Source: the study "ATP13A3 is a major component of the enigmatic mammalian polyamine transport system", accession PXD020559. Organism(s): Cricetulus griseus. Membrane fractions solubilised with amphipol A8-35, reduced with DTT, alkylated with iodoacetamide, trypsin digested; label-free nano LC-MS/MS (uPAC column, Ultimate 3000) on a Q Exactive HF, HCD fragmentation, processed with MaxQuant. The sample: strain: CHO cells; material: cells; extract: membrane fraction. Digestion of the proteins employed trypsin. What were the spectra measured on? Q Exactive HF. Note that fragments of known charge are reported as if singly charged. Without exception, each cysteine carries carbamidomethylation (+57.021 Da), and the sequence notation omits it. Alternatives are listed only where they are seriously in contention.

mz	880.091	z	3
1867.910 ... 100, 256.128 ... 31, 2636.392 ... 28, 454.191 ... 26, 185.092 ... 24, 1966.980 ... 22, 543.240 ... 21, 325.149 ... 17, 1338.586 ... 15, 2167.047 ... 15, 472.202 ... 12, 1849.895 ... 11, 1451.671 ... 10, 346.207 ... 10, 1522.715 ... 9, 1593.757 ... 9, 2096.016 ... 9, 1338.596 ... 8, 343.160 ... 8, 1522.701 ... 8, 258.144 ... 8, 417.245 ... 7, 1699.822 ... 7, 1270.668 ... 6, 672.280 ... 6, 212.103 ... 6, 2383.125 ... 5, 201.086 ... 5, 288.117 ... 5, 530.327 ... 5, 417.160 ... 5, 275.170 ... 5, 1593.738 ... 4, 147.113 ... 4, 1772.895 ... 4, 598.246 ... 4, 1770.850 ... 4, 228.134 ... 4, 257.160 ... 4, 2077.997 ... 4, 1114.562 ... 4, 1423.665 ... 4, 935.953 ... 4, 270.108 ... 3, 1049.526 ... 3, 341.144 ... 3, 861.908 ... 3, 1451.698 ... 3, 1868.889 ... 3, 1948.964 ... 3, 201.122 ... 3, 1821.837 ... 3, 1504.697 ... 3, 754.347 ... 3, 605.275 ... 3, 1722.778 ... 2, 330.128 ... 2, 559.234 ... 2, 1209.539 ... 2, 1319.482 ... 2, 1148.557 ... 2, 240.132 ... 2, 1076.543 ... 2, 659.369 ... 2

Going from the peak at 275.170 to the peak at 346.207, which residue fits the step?
Between the peaks lies a gap of 71.037, matching alanine (A), for which the residue mass is 71.037.

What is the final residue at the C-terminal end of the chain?
K, lysine.

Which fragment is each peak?
1867.910: y19 | 256.128: b3 | 454.191: b5-H2O | 185.092: b2 | 1966.980: y20 | 543.240: b6 | 325.149: b4-H2O | 2167.047: y22 | 472.202: b5 | 1849.895: y19-H2O | 346.207: y3 | 2096.016: y21 | 343.160: b4 | 258.144: y2-NH3 | 417.245: y4 | 1699.822: y17 | 1270.668: y12 | 672.280: b7 | 2383.125: y24 | 201.086: internal EA | 288.117: internal ASE | 530.327: y5 | 417.160: internal SEAE | 275.170: y2 | 147.113: y1 | 1770.850: y18 | 228.134: a3 | 257.160: y2-H2O | 2077.997: y21-H2O | 1114.562: y11 | 270.108: internal ASE-H2O | 1948.964: y20-H2O | 330.128: internal EAE | 1148.557: y23²⁺ | 659.369: y6

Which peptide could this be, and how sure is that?
* [Acetyl]-AAASEAEVPAGGAEDRPSAAEELAAQK	0.99

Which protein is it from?
Pre-mRNA-splicing factor SYF2 (Syf2, A0A8C2QLY6), residues 2 to 28.